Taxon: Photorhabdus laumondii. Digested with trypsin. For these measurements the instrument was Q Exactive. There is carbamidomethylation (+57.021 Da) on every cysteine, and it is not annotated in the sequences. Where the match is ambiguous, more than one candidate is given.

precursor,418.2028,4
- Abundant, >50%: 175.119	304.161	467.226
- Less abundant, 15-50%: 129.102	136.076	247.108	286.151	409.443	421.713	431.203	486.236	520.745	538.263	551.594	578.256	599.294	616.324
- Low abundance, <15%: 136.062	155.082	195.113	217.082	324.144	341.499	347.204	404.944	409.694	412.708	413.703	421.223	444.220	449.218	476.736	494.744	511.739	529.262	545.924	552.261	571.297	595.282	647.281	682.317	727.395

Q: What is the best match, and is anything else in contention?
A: QYRPAKDESQYER - high, 99%

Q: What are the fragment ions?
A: 175.119 [y1], 304.161 [y2], 467.226 [y3], 595.282 [y4], 682.317 [y5], 616.324 [b5], 494.744 [b8 2+], 538.263 [b9 2+], 286.151 [y2-H2O], 449.218 [y3-H2O], 578.256 [y4-NH3], 431.203 [b3-NH3], 599.294 [b5-NH3], 727.395 [b6-NH3], 421.223 [b7-H2O 2+], 421.713 [b7-NH3 2+], 486.236 [b8-NH3 2+], 529.262 [b9-H2O 2+], 413.703 [precursor-H2O 4+], 217.082 [ES internal], 136.076 [imm(Y)]